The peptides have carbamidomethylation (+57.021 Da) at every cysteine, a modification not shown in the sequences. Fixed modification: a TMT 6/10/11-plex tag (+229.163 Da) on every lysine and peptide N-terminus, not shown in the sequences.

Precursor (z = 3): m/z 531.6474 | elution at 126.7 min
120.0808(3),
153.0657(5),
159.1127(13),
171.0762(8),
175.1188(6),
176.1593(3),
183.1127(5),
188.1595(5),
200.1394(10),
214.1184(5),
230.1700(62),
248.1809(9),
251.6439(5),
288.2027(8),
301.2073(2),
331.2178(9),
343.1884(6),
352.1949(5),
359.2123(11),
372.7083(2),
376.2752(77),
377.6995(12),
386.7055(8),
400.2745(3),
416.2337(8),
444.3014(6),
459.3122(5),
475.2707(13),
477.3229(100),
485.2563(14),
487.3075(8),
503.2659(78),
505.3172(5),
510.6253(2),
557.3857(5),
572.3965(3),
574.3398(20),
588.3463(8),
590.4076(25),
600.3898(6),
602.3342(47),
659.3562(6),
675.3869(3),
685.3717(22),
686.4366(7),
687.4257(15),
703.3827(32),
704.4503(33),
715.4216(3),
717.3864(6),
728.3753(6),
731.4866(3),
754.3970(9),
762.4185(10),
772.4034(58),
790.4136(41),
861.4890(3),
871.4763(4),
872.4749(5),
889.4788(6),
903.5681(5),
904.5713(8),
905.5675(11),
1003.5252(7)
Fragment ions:
  214.1184 internal VN
  230.1700 intact tag
  331.2178 a1
  359.2123 b1
  376.2752 y1
  416.2337 b2
  459.3122 y2-H2O
  475.2707 a3
  477.3229 y2
  485.2563 b3-H2O
  503.2659 b3
  572.3965 y3-H2O
  574.3398 a4
  590.4076 y3
  602.3342 b4
  675.3869 a5
  685.3717 b5-H2O
  686.4366 y4-H2O
  687.4257 y4-NH3
  703.3827 b5
  704.4503 y4
  762.4185 a6
  772.4034 b6-H2O
  790.4136 b6
  861.4890 a7
  871.4763 b7-H2O
  889.4788 b7
  1003.5252 b8
Best hit: EGSVTSVNLTK
Assignment confidence: 0.99
Mods: only the fixed ones
Chemical formula: C63[13C]8H123N15[15N]2O23
Calculated monoisotopic mass: 1591.9187 Da
Precursor error: +1.1 ppm
Bonds covered: 10 of 10
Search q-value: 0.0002
Protein match: Aminoacylase-1 (ACY1, Q03154)
Protein positions: 245-255
Protein's organism: Homo sapiens
Observed mass: 1591.920 Da
Order taken from the database: none

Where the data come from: The sample was sourced from Homo sapiens. The proteins underwent trypsin digestion. Tandem mass spectra were obtained on Q Exactive by means of HCD fragmentation.